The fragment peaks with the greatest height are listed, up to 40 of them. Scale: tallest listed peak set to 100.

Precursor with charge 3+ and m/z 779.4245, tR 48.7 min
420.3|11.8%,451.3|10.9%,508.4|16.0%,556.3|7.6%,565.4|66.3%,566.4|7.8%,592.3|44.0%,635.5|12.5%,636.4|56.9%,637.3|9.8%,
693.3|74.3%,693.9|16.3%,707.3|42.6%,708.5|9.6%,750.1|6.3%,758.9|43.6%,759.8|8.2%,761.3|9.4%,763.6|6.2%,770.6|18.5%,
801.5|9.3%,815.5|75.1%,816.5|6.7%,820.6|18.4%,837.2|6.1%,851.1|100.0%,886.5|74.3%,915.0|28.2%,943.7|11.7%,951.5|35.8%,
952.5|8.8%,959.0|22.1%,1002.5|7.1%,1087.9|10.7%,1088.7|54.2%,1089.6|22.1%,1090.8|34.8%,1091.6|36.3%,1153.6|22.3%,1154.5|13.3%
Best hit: [TMTpro]-DSK[TMTpro]EDSDMLAAGGK[TMTpro]
Probability: 99%
Formula: C80[13C]21H169N19[15N]6O34S | Calculated mass: 2335.2511 Da | Bonds covered: 9 of 13 | Protein: Reticulon-4 (RTN4, Q9NQC3) | Taxon: Homo sapiens | Neutral mass: 2335.252 Da
Labelled peaks:
451.3: y1
508.4: y2
565.4: y3
636.4: y4
707.3: y5
820.6: y6
951.5: y7
1153.6: y9
959.0: y13²⁺
420.3: b1
592.3: b5²⁺
693.3: b7²⁺
758.9: b8²⁺
815.5: b9²⁺
851.1: b10²⁺
886.5: b11²⁺
915.0: b12²⁺
943.7: b13²⁺
750.1: b8-H2O²⁺
566.4: y3+i
637.3: y4+i
708.5: y5+i
952.5: y7+i
1154.5: y9+i

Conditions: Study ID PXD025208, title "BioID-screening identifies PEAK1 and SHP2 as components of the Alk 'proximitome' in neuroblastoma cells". The biological material was derived from Homo sapiens. Experimental condition: strain: neuroblastoma cell line expressing inducible ALK-BirA*; material: cells; extract: streptavidin pull-down of biotinylated proteins. The proteins had been digested by trypsin. Instrument: Orbitrap Fusion Lumos (fragmentation by CID). Fragment masses are of low resolution, good to about 0.5 m/z.